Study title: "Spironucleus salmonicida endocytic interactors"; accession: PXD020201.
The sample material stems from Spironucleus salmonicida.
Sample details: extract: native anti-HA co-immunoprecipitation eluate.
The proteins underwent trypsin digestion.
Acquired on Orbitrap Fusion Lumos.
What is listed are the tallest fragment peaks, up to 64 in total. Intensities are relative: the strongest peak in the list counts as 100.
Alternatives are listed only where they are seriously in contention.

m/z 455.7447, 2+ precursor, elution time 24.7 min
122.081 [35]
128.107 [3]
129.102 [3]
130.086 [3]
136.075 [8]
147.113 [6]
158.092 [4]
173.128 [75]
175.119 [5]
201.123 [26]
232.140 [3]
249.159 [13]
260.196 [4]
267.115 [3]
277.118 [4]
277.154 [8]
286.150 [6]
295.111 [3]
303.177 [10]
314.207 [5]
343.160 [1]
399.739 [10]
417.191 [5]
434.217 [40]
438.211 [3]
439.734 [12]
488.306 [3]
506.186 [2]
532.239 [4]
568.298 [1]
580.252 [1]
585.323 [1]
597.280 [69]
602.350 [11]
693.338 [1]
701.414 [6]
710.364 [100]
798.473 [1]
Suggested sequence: SILYMAGR
How sure: 0.99
Other possibilities: nothing close
Modified residues: none
Elemental formula: C40H67N11O11S
Cleavages seen: 6 of 7
Protein: Dynein heavy chain (SS50377_18281, V6LE55)
Precursor neutral mass: 909.475 Da
Peak labels:
122.081 [35] <unknown>
128.107 [3] <unknown>
129.102 [3] <unknown>
130.086 [3] <unknown>
136.075 [8] <Imm-Y>
147.113 [6] <unknown>
158.092 [4] <y1-NH3>
173.128 [75] <a2>
175.119 [5] <y1>
201.123 [26] <b2>
232.140 [3] <y2>
249.159 [13] <internal LY-CO>
260.196 [4] <unknown>
267.115 [3] <internal YM-CO>
277.118 [4] <unknown>
277.154 [8] <internal LY>
286.150 [6] <y3-NH3>
295.111 [3] <internal YM>
303.177 [10] <y3>
314.207 [5] <b3>
343.160 [1] <unknown>
399.739 [10] <unknown>
417.191 [5] <y4-NH3>
434.217 [40] <y4>
438.211 [3] <unknown>
439.734 [12] <unknown>
488.306 [3] <unknown>
506.186 [2] <unknown>
532.239 [4] <unknown>
568.298 [1] <unknown>
580.252 [1] <y5-NH3>
585.323 [1] <unknown>
597.280 [69] <y5>
602.350 [11] <unknown>
693.338 [1] <y6-NH3>
701.414 [6] <unknown>
710.364 [100] <y6>
798.473 [1] <unknown>